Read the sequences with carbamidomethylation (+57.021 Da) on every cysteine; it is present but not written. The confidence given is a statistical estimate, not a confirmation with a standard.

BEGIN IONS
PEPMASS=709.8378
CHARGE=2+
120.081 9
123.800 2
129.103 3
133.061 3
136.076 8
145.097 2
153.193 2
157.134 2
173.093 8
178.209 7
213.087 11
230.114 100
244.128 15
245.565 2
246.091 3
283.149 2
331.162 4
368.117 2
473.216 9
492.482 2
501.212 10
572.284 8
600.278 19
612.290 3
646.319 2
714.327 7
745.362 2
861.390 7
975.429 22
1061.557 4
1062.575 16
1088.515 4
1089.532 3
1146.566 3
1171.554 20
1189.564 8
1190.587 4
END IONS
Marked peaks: 133.061 y1 +N | 230.114 y2 +P | 331.162 y3 +T | 501.212 b4 | 600.278 b5 +V | 714.327 b6 +N | 861.390 b7 +F | 975.429 b8 +N | 1088.515 b9 +L | 1189.564 b10 +T | 213.087 y2-NH3 | 1171.554 b10-H2O | 473.216 a4 | 572.284 a5 | 120.081 Imm-F
Best hit: TFDHVNFNLTPN 0.99
Molecular formula: C64H91N17O20; Monoisotopic mass: 1417.6626 Da; Precursor error: -1.1 ppm; Explained intensity: 71%; Protein match: NADH dehydrogenase [ubiquinone] 1 alpha subcomplex subunit 10, mitochondrial (LOC113494306, A0A7E5VJL3); Location: 135-146; Termini: one end was not made by the enzyme; Order not fixed by the main ion series: T1-H4

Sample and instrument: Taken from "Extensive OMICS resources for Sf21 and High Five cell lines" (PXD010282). The study covers Spodoptera frugiperda and Trichoplusia ni. Recorded for this sample: strain: High Five; material: cells; extract: tryptic peptides, high pH reversed-phase prefractionated; method: MaxQuant Andromeda peak list, HCD FTMS. Peptides were produced with trypsin as the protease. Fragment m/z values are singly charged equivalents where a charge could be assigned, and as recorded otherwise.